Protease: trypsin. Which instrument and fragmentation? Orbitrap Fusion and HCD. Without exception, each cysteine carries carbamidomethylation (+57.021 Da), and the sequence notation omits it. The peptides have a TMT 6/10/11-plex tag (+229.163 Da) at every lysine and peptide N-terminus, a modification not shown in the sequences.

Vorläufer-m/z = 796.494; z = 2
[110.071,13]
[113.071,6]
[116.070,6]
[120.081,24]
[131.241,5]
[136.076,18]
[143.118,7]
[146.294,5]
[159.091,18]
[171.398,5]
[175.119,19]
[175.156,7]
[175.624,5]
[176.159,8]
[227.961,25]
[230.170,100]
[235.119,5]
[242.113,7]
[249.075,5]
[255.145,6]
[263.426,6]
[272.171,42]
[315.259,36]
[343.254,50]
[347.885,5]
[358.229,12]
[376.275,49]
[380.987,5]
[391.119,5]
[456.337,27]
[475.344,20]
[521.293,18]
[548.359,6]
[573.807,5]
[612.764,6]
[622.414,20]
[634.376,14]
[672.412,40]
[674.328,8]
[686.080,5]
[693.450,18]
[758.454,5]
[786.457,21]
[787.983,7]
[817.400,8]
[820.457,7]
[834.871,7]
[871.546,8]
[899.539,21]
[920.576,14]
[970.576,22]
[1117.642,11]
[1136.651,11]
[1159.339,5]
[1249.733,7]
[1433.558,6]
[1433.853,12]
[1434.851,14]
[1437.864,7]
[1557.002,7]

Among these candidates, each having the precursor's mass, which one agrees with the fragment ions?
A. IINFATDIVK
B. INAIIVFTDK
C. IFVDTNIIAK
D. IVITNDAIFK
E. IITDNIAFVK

Answer: E, IITDNIAFVK.

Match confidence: confident, 99%
Peak annotations: 376.275 = y1 | 475.344 = y2 | 622.414 = y3 | 693.450 = y4 | 920.576 = y6 | 1136.651 = y8 | 1249.733 = y9 | 343.254 = b1 | 456.337 = b2 | 672.412 = b4 | 786.457 = b5 | 899.539 = b6 | 970.576 = b7 | 1117.642 = b8 | 315.259 = a1 | 871.546 = a6 | 787.983 = parent-17^2 | 120.081 = imm F | 230.170 = tag ion